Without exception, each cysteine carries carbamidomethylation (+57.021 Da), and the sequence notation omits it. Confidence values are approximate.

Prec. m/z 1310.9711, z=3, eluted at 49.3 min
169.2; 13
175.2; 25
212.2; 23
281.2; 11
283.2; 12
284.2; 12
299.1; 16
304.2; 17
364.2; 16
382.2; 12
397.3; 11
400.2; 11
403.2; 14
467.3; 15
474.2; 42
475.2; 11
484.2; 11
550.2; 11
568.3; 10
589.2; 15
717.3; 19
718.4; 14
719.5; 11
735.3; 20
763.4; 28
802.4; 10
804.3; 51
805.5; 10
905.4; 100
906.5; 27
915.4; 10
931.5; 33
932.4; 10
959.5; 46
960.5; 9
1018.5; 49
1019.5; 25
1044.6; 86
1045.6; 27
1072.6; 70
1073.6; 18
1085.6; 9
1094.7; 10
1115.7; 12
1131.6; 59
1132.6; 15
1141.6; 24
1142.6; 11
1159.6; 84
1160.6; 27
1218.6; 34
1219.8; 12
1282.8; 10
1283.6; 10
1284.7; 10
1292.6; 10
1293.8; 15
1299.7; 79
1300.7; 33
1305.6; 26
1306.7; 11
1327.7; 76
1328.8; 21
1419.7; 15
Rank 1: RPSFSSTPVISPAPNSTPANSNTNSNSSLITSQDAVER 99%
PTMs: none | Molecular formula: C163H264N50O63 | Matched intensity: 76% | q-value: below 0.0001 | Protein match: Protein strawberry notch homolog 1 (SBNO1, A3KN83)
Peak assignments: y(1) = 175.2 | y(2) = 304.2 | b(7)^2+ = 382.2 | y(3) = 403.2 | y(4) = 474.2 | y(4) 13C = 475.2 | y(5) = 589.2 | y(6) = 717.3 | b(7) = 763.4 | y(7) = 804.3 | y(7) 13C = 805.5 | y(8) = 905.4 | y(8) 13C = 906.5 | a(9) = 931.5 | b(9) = 959.5 | b(9) 13C = 960.5 | y(9) = 1018.5 | y(9) 13C = 1019.5 | a(10) = 1044.6 | b(10) = 1072.6 | b(10) 13C = 1073.6 | y(10) = 1131.6 | y(10) 13C = 1132.6 | b(11)-18 = 1141.6 | b(11) = 1159.6 | b(11) 13C = 1160.6 | y(11) = 1218.6 | y(11) 13C = 1219.8 | y(25)-18^2+ = 1293.8 | a(13) = 1299.7 | y(12) = 1305.6 | y(12) 13C = 1306.7 | b(13) = 1327.7 | b(13) 13C = 1328.8 | y(13) = 1419.7

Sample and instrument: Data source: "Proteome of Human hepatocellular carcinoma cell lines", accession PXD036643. The sample was obtained from Homo sapiens. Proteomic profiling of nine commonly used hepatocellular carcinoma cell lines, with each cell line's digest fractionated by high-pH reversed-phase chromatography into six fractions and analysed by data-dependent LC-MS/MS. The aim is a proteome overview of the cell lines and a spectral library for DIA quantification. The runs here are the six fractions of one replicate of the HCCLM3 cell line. Sample details: run type: fraction series; strain: HCCLM3; material: cultured cells; health: hepatocellular carcinoma; medium: DMEM with 10% fetal bovine serum; extract: whole-cell lysate tryptic peptides, high-pH reversed-phase fractionated; fraction: 5. The proteins had been digested by trypsin. The peptide ions were fragmented by HCD; the mass spectrometer was Q Exactive HF. Fragment masses are of low resolution, good to about 0.5 m/z.